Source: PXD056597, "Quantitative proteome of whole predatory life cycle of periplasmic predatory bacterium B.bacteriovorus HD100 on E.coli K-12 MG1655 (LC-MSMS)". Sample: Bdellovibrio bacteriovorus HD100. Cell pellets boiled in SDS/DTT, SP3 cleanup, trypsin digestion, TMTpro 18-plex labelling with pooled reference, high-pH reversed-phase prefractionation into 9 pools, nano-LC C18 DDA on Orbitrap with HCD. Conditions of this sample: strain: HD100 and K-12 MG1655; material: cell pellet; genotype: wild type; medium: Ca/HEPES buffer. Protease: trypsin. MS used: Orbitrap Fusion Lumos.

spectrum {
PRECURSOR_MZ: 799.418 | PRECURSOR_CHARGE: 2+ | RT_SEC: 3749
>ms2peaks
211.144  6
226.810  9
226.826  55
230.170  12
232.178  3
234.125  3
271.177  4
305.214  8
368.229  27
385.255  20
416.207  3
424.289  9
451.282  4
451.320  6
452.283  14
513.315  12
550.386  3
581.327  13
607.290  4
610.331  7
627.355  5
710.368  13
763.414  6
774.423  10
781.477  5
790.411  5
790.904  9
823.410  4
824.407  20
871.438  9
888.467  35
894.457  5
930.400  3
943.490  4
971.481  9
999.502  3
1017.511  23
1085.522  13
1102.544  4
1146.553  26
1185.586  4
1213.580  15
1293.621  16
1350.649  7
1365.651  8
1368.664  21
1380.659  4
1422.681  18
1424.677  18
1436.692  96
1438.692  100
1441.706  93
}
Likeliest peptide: (tmtpro)-FEENFNQPIR, probability 0.99
Formula: C66[13C]7H109N17[15N]2O21 | Monoisotopic mass: 1596.8221 Da | Intensity explained: 38% | Bond coverage: 7 of 9 | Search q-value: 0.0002 | Residues the ladder does not order: P8-R10
Fragment annotation:
271.18 → y2-NH3
305.21 → cleaved tag
368.23 → y3-NH3
385.26 → y3
424.29 → a1
452.28 → b1
513.32 → y4
581.33 → b2
610.33 → y5-NH3
627.36 → y5
710.37 → b3
774.42 → y6
790.41 → prec-H2O^2
790.90 → prec-NH3^2
824.41 → b4
871.44 → y7-NH3
888.47 → y7
943.49 → a5
971.48 → b5
999.50 → y8-H2O
1017.51 → y8
1085.52 → b6
1146.55 → y9
1185.59 → a7
1213.58 → b7